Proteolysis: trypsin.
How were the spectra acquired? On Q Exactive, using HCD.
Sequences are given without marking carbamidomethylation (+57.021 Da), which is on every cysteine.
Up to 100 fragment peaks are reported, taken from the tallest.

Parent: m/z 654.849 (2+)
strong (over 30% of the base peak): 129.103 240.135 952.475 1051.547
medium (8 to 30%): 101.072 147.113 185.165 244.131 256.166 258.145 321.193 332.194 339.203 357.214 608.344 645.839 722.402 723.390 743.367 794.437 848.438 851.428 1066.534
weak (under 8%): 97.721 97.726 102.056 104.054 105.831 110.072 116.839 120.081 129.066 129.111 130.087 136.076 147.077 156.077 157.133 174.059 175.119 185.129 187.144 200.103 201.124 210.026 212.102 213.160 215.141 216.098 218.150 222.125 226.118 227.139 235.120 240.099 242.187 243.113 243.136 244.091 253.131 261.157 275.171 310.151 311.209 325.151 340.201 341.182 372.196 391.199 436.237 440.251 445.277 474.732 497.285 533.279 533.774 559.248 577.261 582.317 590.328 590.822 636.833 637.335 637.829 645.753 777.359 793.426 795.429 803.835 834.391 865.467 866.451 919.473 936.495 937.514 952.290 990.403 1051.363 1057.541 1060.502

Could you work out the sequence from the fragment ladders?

Precursor: m/z 654.849; charge: 2+; neutral mass: 1307.683 Da.

Beginning at water plus a proton (19.018), read the y ions from the C-terminus:
y1 147.113: +128.095 = K
y2 218.150: +71.037 = A
y3 275.171: +57.021 = G
y4 332.194: +57.023 = G
y5 445.277: +113.083 = L/I
y6 608.344: +163.067 = Y
y8 851.428: +243.084 = a gap (could be D + Q, or E + N, or G + W, in either order)
y9 952.475: +101.047 = T
y10 1051.547: +99.072 = V
Final y -> MH+: 257.14 = a gap (could be E + K, or R + T, in either order)

b series (read from the N-terminus; start 1.007, a proton):
b2 258.145: +257.138 = a gap (could be E + K, or R + T, in either order)
b3 357.214: +99.069 = V

These singly charged ions give only part of the sequence: (257.138 Da)VT(243.084 Da)YLGGAK. Any L could be I.

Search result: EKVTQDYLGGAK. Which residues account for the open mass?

257.138: EK, 257.138 by calculation
243.084: QD, 243.086 by calculation
Its calculated mass is 1307.672 Da, and the precursor gives 1307.683.

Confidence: near certain, 99%
Matched peaks: 147.113 y(1) | 218.150 y(2) | 275.171 y(3) | 332.194 y(4) | 445.277 y(5) | 608.344 y(6) | 851.428 y(8) | 952.475 y(9) | 1051.547 y(10) | 590.328 y(11)²⁺ | 258.145 b(2) | 357.214 b(3) | 129.103 y(1)-H2O | 130.087 y(1)-NH3 | 201.124 y(2)-NH3 | 834.391 y(8)-NH3 | 240.135 b(2)-H2O | 339.203 b(3)-H2O | 440.251 b(4)-H2O | 102.056 a(1) | 645.839 precursor-H2O²⁺ | 129.066 GA internal | 216.098 QD-CO internal | 244.091 QD internal | 391.199 YLGG internal | 101.072 imm Q | 136.076 imm Y